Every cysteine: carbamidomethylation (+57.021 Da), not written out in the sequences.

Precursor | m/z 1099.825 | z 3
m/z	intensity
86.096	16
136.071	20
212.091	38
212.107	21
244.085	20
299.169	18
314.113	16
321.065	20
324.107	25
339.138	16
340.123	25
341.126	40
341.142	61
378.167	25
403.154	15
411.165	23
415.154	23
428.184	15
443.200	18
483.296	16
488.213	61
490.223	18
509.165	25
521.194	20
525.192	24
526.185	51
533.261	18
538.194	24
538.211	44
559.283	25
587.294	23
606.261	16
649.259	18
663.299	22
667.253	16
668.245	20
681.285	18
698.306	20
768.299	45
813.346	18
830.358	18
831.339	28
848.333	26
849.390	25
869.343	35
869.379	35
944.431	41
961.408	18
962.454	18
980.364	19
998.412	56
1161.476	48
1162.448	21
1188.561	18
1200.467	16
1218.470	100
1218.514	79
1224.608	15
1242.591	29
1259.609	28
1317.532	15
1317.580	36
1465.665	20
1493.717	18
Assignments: 538.211 y4 | 667.253 y5 +E | 768.299 y6 +T | 869.343 y7 +T | 1161.476 y9 +YE | 1218.470 y10 +G | 1317.532 y11 +V | 428.184 b4 | 521.194 y4-NH3 | 980.364 y8-H2O | 1200.467 y10-H2O | 830.358 y14-H2O(2+) | 339.138 b3-H2O | 340.123 b3-NH3 | 411.165 b4-NH3 | 526.185 b5-NH3 | 299.169 internal-LNA | 415.154 internal-NNAD | 86.096 immonium L/I
Call: QNNADFSTILNAYAPNVFVGYETTECCAK
Reliability: 0.90
Competing matches: -
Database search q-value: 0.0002 | Organism: Helicobacter pylori | Neutral mass: 3296.453 Da | Order not fixed by the main ion series: Q1-A4, D5-F18, Y21-E22, C26-K29

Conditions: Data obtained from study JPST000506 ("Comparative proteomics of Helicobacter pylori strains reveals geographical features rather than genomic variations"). The sample: organism: Helicobacter pylori. Protease: trypsin.